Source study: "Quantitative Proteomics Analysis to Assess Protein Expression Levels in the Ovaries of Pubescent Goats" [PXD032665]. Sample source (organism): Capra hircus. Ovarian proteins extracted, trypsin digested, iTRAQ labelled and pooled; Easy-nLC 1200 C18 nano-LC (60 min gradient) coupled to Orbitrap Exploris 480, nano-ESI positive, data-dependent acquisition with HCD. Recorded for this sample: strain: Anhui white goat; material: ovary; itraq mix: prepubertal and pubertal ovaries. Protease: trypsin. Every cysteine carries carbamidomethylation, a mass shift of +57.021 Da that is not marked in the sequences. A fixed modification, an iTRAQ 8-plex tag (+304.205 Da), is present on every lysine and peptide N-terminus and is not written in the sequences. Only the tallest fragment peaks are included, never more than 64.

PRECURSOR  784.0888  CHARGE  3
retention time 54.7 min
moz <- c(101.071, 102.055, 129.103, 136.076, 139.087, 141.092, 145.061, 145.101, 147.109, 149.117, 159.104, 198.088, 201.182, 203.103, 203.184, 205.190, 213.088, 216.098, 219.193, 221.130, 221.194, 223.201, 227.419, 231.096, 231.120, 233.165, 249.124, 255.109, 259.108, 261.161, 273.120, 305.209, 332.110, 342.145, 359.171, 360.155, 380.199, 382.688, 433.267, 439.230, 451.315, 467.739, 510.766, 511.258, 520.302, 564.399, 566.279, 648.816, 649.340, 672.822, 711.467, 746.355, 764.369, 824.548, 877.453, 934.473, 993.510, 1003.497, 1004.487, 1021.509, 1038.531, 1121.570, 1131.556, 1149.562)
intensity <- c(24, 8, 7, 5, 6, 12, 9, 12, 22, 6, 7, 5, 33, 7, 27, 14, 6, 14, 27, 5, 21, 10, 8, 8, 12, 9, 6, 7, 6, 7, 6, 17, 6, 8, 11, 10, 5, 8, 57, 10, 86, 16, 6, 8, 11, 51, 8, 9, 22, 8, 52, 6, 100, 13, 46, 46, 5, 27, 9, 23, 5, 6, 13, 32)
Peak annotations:
- y1 +K, 451.32
- y2 +I, 564.40
- y3 +F, 711.47
- y4 +I, 824.55
- b1 +Q, 433.27
- b2 +S, 520.30
- b3 +E, 649.34
- b4 +D, 764.37
- b5 +L, 877.45
- b6 +G, 934.47
- b7 +S, 1021.51
- b8 +Q, 1149.56
- b4-H2O, 746.36
- b7-H2O, 1003.50
- b7-NH3, 1004.49
- b8-H2O, 1131.56
- a7, 993.51
- a8, 1121.57
- internal GS, 145.06
- internal SQ-H2O, 198.09
- internal TE-CO, 203.10
- internal TE-H2O, 213.09
- internal SQ, 216.10
- internal TE, 231.10
- internal IF-CO, 233.17
- internal FT, 249.12
- internal GSQ-H2O, 255.11
- internal IF, 261.16
- internal GSQ, 273.12
- internal SED, 332.11
- imm(Q), 101.07
- imm(E), 102.06
- tag ion, 305.21
Sequences that fit:
* QSEDLGSQFTEIFIK: high
Modified residues: only the fixed ones | Chemical formula: C92[13C]14H168N24[15N]2O33 | Error: -9.9 ppm | Cleavages seen: 12 of 14 | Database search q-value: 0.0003